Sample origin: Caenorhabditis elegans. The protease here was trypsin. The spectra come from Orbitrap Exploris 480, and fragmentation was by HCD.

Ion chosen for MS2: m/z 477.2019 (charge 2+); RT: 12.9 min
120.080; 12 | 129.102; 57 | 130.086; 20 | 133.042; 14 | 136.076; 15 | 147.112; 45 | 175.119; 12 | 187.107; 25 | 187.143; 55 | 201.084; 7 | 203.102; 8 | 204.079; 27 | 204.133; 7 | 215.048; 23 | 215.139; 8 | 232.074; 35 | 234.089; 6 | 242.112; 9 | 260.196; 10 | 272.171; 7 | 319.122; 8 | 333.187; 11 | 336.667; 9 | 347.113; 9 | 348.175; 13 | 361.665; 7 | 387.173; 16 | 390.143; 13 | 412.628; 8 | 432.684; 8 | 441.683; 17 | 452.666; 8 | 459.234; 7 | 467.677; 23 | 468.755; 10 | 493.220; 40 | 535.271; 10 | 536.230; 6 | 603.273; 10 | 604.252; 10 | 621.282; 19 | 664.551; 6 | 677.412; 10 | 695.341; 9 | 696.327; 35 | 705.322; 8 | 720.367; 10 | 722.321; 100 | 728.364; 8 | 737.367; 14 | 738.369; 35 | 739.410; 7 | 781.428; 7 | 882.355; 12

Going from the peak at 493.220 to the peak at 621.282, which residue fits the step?
The separation is 128.062, consistent with glutamine (Q) at residue mass 128.059.

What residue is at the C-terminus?
Lysine, symbol K.

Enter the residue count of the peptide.
It has 7 residues.

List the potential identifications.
{"AC[+57.0215]TQC[+57.0215]WK": 0.99}

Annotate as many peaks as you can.
129.10 is y1-H2O | 130.09 is y1-NH3 | 133.04 is imm C(cam) | 147.11 is y1 | 204.08 is a2 | 232.07 is b2 | 333.19 is y2 | 361.67 is y5^2 | 390.14 is internal C[+57.0215]TQ | 441.68 is y6^2 | 493.22 is y3 | 604.25 is y4-NH3 | 621.28 is y4 | 722.32 is y5 | 882.36 is y6

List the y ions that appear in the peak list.
y1, y2, y3, y4, y5 and y6.